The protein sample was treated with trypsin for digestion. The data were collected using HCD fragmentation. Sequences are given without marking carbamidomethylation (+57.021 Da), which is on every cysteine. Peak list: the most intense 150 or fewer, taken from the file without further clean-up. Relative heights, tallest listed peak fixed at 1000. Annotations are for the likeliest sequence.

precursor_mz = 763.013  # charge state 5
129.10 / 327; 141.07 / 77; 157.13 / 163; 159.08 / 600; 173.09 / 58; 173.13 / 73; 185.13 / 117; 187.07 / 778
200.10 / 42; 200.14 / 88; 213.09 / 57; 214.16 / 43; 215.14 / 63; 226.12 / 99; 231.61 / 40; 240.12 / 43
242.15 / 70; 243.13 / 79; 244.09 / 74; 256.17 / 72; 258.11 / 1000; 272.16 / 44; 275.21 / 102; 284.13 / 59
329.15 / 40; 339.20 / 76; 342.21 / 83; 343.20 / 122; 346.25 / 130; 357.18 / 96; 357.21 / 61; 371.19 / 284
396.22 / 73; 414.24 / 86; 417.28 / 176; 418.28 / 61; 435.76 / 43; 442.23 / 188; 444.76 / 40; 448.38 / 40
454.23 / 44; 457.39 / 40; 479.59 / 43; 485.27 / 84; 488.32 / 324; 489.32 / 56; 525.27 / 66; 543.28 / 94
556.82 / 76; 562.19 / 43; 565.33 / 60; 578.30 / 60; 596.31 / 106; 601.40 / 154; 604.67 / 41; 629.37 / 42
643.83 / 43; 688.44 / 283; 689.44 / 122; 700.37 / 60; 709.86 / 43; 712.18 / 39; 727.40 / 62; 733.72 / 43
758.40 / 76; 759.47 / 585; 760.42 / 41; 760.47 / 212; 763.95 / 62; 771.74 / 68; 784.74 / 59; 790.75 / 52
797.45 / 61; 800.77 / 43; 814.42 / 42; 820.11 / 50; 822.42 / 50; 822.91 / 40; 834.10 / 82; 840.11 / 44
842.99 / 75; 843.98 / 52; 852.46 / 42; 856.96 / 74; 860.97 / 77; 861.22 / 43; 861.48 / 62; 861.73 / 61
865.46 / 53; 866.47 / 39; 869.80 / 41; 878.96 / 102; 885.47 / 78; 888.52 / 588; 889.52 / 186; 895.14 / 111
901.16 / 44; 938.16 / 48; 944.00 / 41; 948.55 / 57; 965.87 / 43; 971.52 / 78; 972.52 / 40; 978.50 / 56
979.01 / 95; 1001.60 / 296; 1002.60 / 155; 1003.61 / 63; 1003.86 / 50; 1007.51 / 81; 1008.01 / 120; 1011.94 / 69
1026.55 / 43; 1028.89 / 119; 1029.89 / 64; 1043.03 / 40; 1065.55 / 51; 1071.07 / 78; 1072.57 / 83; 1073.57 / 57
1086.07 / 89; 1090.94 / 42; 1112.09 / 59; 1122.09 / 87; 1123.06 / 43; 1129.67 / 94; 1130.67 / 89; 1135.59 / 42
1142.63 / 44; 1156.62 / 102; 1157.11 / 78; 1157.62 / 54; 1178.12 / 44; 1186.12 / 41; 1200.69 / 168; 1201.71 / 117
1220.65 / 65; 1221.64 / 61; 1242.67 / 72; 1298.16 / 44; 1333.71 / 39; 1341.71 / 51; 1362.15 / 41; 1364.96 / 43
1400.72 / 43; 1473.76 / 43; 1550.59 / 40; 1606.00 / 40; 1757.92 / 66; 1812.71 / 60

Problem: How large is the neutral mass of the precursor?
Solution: 3810.029 Da; that is (m/z − 1.00728) times 5.

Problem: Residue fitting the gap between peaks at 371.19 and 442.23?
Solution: With a residue mass of 71.04, alanine (A) matches the gap of 71.04.

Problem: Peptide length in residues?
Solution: Length: 37 residues.

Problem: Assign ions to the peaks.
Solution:
y(2)	275.21
y(3)	346.25
y(4)	417.28
y(5)	488.32
y(6)	601.40
y(7)	688.44
y(8)	759.47
y(9)	888.52
y(9) 2+	444.76
y(10)	1001.60
y(11)	1129.67
y(11) 2+	565.33
y(12)	1200.69
y(16) 2+	842.99
y(29) 3+	1028.89
b(2)	187.07
b(3)	258.11
b(4)	371.19
b(5)	442.23
b(6)	543.28
b(8)	727.40
b(13)	1242.67
b(18) 2+	885.47
b(20) 2+	1007.51
y(1)-H2O	129.10
y(9)-H2O 2+	435.76
y(11)-NH3 2+	556.82
b(6)-H2O	525.27
b(7)-H2O	596.31
a(2)	159.08
a(4)	343.20
a(5)	414.24
int. AL-CO	157.13
int. AT	173.09
int. AL	185.13
int. AQ	200.10
int. AK	200.14
int. QI-CO	214.16
int. LE-CO	215.14
int. QI	242.15
int. LE	243.13
int. DQ	244.09
int. AAL	256.17
int. ASL	272.16
int. AAAK	342.21
int. DQI	357.18
int. DLK	357.21
int. LKDQ	485.27
y(4) iso1	418.28
y(5) iso1	489.32
y(7) iso1	689.44
y(8) iso1	760.47
y(9) iso1	889.52
y(10) iso1	1002.60
y(10) iso2	1003.61
b(20) 2+ iso1	1008.01
y(11) iso1	1130.67

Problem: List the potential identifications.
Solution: DAALATALGDKKSLEGDLEDLKDQIAQLEASLAAAKK
Estimated probability: 0.99

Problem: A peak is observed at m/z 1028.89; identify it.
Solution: That's y(29) 3+ at m/z 1028.89, in other words the last 29 residues (GDKKSLEGDLEDLKDQIAQLEASLAAAKK), charge 3+.

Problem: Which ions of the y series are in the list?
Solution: y2, y3, y4, y5, y6, y7, y8, y9, y10, y11, y12, y16 and y29.